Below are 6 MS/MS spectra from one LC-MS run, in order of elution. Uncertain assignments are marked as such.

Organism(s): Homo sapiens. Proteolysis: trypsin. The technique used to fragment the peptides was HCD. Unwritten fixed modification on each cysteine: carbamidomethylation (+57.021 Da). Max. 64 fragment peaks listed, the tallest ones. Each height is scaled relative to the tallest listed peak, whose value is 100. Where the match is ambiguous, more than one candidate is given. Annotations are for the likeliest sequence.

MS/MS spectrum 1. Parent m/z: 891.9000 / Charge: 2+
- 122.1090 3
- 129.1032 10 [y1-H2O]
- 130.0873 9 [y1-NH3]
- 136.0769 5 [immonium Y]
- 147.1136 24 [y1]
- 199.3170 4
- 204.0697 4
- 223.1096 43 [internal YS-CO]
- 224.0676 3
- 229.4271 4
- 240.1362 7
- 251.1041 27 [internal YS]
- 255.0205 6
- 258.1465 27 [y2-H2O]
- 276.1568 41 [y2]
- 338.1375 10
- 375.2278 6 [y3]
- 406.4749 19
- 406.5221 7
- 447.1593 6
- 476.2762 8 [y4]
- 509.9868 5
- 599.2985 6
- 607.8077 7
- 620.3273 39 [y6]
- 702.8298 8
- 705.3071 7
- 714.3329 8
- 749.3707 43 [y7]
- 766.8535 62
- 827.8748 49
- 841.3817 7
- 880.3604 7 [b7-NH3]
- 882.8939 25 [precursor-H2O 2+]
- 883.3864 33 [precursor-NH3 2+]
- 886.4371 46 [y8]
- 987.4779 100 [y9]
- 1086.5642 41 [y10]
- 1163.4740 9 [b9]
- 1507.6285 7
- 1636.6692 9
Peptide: [+43.0058]-SYSCRVTHEGSTVEK
Posterior probability: 90%
Other candidates: none
Observed mass: 1781.785 Da; Order not fixed by the main ion series: S1-R5, G10-S11

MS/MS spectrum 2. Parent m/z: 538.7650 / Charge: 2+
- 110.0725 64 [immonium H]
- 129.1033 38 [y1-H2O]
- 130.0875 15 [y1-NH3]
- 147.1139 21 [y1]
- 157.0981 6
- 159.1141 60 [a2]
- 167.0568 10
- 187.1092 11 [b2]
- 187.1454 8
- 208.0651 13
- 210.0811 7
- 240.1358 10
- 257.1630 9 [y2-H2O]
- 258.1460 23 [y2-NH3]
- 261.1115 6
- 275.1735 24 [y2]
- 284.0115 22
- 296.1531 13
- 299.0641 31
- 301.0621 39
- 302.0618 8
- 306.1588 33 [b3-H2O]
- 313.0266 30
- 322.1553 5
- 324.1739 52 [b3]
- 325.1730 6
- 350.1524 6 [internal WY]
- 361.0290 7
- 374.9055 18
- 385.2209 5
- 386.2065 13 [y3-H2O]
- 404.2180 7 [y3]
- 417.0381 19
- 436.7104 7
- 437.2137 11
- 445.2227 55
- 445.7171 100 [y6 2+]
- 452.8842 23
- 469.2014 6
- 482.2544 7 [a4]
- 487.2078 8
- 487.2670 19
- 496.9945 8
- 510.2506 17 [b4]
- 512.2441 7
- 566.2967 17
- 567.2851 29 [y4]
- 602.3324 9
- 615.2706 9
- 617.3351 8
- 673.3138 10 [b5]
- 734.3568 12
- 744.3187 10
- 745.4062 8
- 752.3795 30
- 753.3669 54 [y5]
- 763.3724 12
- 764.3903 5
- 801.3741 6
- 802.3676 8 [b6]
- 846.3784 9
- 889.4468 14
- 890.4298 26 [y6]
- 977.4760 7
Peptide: SVHWYQ[+0.9840]QK
Posterior probability: 98%
Other candidates: none
Observed mass: 1075.515 Da; Order not fixed by the main ion series: S1-V2

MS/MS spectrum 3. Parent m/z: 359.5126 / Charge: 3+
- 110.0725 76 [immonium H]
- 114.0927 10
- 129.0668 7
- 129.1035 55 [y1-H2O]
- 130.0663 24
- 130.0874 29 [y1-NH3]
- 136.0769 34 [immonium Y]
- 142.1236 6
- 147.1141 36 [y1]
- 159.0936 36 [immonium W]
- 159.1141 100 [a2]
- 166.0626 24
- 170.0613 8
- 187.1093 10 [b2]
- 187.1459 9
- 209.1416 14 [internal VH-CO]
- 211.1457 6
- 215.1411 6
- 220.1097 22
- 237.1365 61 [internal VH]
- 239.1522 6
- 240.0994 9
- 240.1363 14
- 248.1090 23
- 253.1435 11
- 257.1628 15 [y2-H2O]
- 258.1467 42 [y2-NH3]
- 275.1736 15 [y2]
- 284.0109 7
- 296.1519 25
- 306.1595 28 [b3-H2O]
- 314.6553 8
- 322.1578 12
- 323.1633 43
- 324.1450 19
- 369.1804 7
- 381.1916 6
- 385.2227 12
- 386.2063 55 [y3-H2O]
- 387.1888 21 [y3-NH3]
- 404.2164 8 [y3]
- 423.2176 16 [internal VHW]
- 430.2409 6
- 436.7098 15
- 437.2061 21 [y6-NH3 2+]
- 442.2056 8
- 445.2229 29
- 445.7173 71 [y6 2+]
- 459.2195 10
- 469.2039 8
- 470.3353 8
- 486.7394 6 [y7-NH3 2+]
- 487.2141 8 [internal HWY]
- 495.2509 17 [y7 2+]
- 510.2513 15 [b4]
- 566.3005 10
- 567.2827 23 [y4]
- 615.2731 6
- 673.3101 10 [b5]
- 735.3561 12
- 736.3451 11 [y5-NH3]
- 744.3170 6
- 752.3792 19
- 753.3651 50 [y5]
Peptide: SVHWYQ[+0.9840]QK
Posterior probability: 99%
Other candidates: none
Observed mass: 1075.516 Da; Order not fixed by the main ion series: none

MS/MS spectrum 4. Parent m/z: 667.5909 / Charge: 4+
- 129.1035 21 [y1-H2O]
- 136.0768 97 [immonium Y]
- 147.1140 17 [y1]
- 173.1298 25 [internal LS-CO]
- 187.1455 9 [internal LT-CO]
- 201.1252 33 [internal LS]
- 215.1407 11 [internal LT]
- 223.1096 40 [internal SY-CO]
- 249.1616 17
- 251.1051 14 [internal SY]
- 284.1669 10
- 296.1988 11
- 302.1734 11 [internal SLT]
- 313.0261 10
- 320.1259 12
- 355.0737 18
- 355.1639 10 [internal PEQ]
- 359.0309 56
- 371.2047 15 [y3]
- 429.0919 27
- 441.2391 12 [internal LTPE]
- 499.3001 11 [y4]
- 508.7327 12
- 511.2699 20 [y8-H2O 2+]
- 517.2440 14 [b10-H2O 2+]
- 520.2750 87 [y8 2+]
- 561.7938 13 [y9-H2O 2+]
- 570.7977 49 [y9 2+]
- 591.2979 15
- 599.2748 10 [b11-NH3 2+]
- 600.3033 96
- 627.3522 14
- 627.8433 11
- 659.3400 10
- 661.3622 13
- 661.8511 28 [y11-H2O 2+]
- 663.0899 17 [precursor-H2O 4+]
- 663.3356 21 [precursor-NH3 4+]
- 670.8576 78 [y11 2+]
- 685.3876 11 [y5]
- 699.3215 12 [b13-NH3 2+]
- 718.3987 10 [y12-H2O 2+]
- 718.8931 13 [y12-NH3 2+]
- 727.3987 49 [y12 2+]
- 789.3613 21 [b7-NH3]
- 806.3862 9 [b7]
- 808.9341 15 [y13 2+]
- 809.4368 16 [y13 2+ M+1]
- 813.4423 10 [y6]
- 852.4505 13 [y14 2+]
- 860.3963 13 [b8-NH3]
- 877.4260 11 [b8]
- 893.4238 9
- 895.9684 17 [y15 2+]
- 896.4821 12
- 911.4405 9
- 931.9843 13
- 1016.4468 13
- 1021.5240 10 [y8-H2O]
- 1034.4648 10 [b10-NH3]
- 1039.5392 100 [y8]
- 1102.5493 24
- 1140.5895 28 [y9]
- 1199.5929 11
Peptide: QSNNKYAASSYLSLTPEQWKSHK
Posterior probability: 99%
Other candidates: none
Observed mass: 2666.334 Da; Order not fixed by the main ion series: Q1-A7, S13-L14, P16-E17, S21-H22

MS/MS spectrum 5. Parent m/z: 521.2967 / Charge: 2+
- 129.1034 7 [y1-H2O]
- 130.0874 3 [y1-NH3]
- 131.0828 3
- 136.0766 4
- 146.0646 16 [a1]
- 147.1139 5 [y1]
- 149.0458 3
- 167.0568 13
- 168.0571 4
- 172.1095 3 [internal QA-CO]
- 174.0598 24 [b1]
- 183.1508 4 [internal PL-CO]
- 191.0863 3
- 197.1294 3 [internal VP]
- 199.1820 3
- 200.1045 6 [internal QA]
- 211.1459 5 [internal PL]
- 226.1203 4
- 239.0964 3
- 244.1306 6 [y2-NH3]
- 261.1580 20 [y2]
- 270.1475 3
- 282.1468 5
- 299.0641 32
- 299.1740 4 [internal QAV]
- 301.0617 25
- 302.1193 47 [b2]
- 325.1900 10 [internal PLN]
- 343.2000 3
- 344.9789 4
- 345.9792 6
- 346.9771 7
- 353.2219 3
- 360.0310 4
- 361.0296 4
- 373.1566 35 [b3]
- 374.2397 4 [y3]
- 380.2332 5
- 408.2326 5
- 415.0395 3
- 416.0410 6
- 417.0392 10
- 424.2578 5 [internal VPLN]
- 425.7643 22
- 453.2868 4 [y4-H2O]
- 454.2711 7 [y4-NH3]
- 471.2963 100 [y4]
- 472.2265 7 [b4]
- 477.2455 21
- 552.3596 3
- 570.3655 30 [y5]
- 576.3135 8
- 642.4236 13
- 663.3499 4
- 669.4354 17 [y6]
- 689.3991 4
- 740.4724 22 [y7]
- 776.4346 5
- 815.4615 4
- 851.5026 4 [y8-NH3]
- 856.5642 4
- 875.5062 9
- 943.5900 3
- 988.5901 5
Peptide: [+42.0106]-MQAVVPLNK
Posterior probability: 99%
Other candidates: none
Observed mass: 1040.579 Da; Order not fixed by the main ion series: none

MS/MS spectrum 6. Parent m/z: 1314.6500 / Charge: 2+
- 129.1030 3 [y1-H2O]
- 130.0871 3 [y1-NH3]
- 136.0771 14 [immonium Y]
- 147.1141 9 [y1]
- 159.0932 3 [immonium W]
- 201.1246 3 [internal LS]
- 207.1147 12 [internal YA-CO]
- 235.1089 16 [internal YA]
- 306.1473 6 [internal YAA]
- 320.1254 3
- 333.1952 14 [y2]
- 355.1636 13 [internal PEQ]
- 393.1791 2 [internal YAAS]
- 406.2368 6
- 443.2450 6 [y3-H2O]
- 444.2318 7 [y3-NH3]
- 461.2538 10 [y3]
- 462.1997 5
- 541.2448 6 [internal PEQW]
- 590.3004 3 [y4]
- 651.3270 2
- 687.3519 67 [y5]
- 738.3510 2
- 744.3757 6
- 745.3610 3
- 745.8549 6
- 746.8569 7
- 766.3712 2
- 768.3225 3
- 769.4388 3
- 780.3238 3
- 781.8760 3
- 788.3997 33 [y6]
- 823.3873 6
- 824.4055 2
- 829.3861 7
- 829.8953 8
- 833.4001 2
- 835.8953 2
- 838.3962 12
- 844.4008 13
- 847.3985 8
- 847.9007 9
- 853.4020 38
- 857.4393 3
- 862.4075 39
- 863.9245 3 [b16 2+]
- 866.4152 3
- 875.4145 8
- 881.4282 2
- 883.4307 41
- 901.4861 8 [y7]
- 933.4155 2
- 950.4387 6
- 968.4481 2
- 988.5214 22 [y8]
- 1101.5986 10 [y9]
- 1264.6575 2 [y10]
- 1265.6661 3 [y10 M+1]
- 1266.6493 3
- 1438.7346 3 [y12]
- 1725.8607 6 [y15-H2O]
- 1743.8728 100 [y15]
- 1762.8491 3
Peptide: PSKQSNNKYAASSYLSLTPEQWK with an M+1 precursor
Posterior probability: 65%
Other candidates: PSKQSN[+0.9840]NKYAASSYLSLTPEQWK (10%); PSKQ[+0.9840]SNNKYAASSYLSLTPEQWK (10%); PSKQSNN[+0.9840]KYAASSYLSLTPEQWK (5%)
Observed mass: 2627.285 Da (M+1 peak)